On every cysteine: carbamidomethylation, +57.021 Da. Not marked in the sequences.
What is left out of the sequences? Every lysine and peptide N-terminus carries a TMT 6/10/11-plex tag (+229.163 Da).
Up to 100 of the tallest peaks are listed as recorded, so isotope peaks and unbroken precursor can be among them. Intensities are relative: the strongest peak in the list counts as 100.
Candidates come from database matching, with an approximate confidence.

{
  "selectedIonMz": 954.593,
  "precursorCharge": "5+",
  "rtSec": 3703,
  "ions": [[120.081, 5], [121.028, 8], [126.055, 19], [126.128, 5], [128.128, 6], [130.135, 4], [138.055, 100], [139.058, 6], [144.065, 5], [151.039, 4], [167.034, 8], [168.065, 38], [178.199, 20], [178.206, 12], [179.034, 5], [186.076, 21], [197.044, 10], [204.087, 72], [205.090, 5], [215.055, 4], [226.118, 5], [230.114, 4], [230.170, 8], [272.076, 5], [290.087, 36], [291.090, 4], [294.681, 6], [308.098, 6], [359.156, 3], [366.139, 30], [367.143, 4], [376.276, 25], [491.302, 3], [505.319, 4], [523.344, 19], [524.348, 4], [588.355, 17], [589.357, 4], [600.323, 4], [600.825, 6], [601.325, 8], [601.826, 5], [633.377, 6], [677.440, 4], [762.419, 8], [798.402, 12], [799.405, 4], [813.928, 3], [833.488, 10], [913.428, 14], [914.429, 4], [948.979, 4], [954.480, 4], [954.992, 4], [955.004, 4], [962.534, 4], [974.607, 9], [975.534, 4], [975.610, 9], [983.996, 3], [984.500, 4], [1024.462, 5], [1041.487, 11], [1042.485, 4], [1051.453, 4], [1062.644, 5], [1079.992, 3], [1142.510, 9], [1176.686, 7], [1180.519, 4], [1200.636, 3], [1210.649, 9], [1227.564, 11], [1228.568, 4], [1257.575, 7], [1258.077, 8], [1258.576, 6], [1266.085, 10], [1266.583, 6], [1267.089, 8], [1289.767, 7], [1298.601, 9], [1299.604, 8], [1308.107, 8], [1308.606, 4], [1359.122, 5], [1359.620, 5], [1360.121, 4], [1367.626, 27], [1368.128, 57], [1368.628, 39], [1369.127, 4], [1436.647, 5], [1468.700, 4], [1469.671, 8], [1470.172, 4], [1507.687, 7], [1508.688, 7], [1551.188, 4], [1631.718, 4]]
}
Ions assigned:
HexNAc fragment oxonium 138.055
HexNAc oxonium 204.087
Y1++ iso1 1368.128
Y1++ iso2 1368.628
HexNAc-2H2O oxonium 168.065
NeuGc-H2O oxonium 290.087
HexHexNAc oxonium 366.139
Y1++ 1367.626
y1 376.276
HexNAc-H2O oxonium 186.076
y2 523.344
y5 913.428
y4 798.402
y7 1227.564
y6 1041.487
Y0++ 1266.085
y8 1298.601
whole tag 230.170
Y0++ iso2 1267.089
y8 iso1 1299.604
reporter ion 128.128
NeuGc oxonium 308.098
HexNAc fragment oxonium iso1 139.058
Y0++ iso1 1266.583
HexNAc oxonium iso1 205.090
reporter ion 126.128
HexNAc fragment oxonium 144.065
y6-NH3 1024.462
imm(F) 120.081
HexHexNAc oxonium iso1 367.143
y10 1468.700
Y1++ iso3 1369.127
y4 iso1 799.405
y6 iso1 1042.485
y5 iso1 914.429
y7 iso1 1228.568
reporter ion 130.135
y2 iso1 524.348
NeuGc-H2O oxonium iso1 291.090
Candidate sequences:
  EGN(HexNAc4Hex5NeuGc2)CSAQSGLAWQDCDFK as its M+1 isotope, strong, 90%
Mods: an N-glycan of composition HexNAc4Hex5NeuGc2 on N3
Molecular formula: C185[13C]8H301N33[15N]2O99S2
Bond coverage: 8 of 17
From protein: Kininogen-1 (Kng1, O08677)
Organism: Mus musculus
Residues the ladder does not order: E1-S8, G9-L10, C15-D16

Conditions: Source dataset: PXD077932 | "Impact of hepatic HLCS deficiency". Sample organism: Mus musculus. Recorded for this sample: run type: fraction series; material: liver; genotype: Hlcs floxed; time: 24 h fasted; tmt mix: eGFP-injected control and iCre-injected Hlcs liver knockout; fraction: 20. Proteolytic enzyme: trypsin. The instrument was Orbitrap Fusion Lumos, and the fragmentation method was HCD.